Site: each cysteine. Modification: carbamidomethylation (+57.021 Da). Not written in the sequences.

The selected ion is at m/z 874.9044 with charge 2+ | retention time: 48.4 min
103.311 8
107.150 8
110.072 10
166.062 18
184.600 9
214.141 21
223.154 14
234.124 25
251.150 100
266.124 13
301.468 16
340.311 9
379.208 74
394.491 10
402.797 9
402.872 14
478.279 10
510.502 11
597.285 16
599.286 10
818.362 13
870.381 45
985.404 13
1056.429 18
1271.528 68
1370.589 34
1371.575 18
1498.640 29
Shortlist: {"LHQVSQADSGEYVCR": "99%"}
Formula: C72H113N23O26S; Theoretical neutral mass: 1747.7948 Da; Backbone bonds with an ion: 8 of 14; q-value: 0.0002
Fragment annotation: 110.072 = imm(H) | 223.154 = a2 | 251.150 = b2 | 266.124 = internal-HQ | 379.208 = b3 | 478.279 = b4 | 597.285 = y4 | 818.362 = y14++ | 870.381 = y7 | 985.404 = y8 | 1056.429 = y9 | 1271.528 = y11 | 1370.589 = y12 | 1498.640 = y13

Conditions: Source species: Sus scrofa domesticus. Digest: trypsin. Instrument: Q Exactive HF (fragmentation by HCD).